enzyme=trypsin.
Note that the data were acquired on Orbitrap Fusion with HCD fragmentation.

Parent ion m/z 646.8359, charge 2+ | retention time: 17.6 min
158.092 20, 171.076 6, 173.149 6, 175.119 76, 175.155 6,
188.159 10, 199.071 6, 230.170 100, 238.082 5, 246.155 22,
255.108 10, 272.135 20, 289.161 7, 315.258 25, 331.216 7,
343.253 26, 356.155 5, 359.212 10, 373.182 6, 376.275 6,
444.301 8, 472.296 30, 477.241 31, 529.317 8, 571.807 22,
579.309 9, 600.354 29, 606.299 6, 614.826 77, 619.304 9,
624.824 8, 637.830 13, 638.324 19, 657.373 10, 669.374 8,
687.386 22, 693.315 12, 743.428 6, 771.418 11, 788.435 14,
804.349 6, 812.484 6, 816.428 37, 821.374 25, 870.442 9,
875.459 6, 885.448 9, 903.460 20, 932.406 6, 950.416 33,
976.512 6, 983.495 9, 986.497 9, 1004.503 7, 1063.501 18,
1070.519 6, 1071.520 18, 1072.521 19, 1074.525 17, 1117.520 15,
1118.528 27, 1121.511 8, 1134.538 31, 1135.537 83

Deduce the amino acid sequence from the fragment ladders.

Taking the precursor at m/z 646.8359 with its charge of 2+, we get a neutral mass of 1291.657 Da.

Reading from the C-terminal end, the y series starts at water plus a proton (19.018):
y1 175.119: +156.101 = R
y2 289.161: +114.042 = N
y4 477.241: +188.080 = perhaps G + M, or S + T (order unknown)
y6 693.315: +216.074 = perhaps D + T, or E + S (order unknown)
y7 821.374: +128.059 = Q
y8 950.416: +129.042 = E
The whole peptide (MH+) lies 342.25 above the last y ion, matching L/I with the terminal +229.16

b ions, from the N-terminus, starting at a proton (1.007):
b1 343.253: +342.246 = L/I with the terminal +229.16
b2 472.296: +129.043 = E
b3 600.354: +128.058 = Q
b4 687.386: +87.032 = S
b5 816.428: +129.042 = E
b6 903.460: +87.032 = S
b7 1004.503: +101.043 = T
Remaining mass between the last b ion and MH+ - H2O: 270.15 = perhaps N + R (order unknown)

Record: peptide [+229.1629]-LEQSESTNR, matched; mass 1291.657 Da, calculated. Note that the steps do not separate L from I.

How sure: 99%
Fragment annotation:
y1 175.119
y2 289.161
y4 477.241
y6 693.315
y7 821.374
y8 950.416
b1 343.253
b2 472.296
b3 600.354
b4 687.386
b5 816.428
b6 903.460
b7 1004.503
y1-NH3 158.092
y2-NH3 272.135
y3-NH3 373.182
y7-NH3 804.349
y8-H2O 932.406
b4-H2O 669.374
b6-H2O 885.448
b7-H2O 986.497
a1 315.258
a2 444.301
a5 788.435
a7 976.512
p-H2O++ 637.830
p-NH3++ 638.324
intact tag 230.170